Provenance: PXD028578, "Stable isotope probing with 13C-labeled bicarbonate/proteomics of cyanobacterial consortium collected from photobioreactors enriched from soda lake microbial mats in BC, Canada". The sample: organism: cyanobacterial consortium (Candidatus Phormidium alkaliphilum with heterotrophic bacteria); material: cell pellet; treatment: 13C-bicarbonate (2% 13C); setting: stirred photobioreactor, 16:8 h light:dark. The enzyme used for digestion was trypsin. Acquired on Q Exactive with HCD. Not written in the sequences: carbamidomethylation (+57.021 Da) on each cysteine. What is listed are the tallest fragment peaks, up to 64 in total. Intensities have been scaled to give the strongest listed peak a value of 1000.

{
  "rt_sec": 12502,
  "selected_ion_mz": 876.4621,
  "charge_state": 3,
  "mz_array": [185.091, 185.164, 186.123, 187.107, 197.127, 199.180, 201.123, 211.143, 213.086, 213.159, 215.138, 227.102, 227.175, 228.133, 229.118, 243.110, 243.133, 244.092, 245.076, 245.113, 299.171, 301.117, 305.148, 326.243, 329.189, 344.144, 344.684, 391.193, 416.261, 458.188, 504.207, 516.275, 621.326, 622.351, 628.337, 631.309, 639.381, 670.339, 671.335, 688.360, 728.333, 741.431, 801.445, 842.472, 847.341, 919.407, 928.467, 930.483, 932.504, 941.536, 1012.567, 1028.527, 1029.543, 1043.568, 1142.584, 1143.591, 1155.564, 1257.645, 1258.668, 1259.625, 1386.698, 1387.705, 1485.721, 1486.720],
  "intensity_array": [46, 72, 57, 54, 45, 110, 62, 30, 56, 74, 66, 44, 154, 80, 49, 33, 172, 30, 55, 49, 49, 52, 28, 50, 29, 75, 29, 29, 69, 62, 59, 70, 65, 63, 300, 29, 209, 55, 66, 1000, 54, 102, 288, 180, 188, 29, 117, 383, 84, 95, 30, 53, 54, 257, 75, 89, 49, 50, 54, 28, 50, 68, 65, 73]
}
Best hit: LIVQNAPYDKVEDVLEIPSLSER - 90%
Modifications: none
Formula: C117H191N29O39
Error: -8.0 ppm
Matched intensity: 58%
Backbone bonds with an ion: 9 of 22
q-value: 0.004
Order not shown by the fragments: Q4-A6, P7-V11, E12-V14, P18-L20, S21-R23
Assignments: internal-PS = 185.091, internal-IV-28 = 185.164, a2 = 199.180, internal-SL = 201.123, internal-IP = 211.143, internal-IV = 213.159, internal-LE-28 = 215.138, b2 = 227.175, internal-VQ = 228.133, internal-VE = 229.118, internal-QN = 243.110, internal-LE = 243.133, internal-ED = 245.076, b3 = 326.243, internal-VED = 344.144, y6(2+) = 344.684, y3 = 391.193, b6-17 = 622.351, b6 = 639.381, y6-17 = 671.335, y6 = 688.360, y7 = 801.445, y8 = 930.483, y9 = 1043.568, y20-18(2+) = 1142.584, y12 = 1386.698, y12+i = 1387.705